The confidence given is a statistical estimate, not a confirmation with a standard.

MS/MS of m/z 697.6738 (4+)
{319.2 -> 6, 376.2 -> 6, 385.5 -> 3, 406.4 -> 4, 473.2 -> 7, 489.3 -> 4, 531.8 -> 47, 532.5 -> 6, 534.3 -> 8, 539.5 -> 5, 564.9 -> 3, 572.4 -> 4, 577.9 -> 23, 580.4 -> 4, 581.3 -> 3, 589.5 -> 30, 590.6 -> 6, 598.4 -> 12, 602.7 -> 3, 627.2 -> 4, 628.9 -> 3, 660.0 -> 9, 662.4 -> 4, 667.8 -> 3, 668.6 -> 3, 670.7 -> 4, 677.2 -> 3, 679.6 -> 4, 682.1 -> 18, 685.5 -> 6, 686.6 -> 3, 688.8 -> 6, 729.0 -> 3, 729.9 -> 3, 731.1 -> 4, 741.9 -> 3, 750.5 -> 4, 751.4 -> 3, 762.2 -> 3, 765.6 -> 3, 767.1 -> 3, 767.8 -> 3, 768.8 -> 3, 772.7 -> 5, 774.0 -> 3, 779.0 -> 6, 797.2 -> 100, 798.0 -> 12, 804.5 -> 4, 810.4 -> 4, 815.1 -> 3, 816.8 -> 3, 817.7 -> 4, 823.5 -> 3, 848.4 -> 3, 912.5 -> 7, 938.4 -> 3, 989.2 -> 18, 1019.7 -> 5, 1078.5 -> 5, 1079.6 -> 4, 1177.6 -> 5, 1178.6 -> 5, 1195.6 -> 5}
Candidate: LNVAAELVQGTVPLEVPQVK(tmt)PK(tmt), 0.90
Elemental formula: C122[13C]8H221N29[15N]2O35; Species: Homo sapiens; Measured neutral mass: 2786.666 Da
Matched peaks: 376.2 (y1), 473.2 (y2), 577.9 (y6++), 797.2 (y10++), 660.0 (y14+++), 810.4 (b8), 938.4 (b9), 589.5 (b12-H2O++)

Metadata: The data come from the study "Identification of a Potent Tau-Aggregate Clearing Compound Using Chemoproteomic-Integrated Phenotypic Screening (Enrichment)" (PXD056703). The sample was obtained from Homo sapiens. Peptides were produced with trypsin as the protease. Note that the data were acquired on Orbitrap Fusion Lumos with CID fragmentation. Fragments were measured at unit resolution, so match them within 0.5 m/z.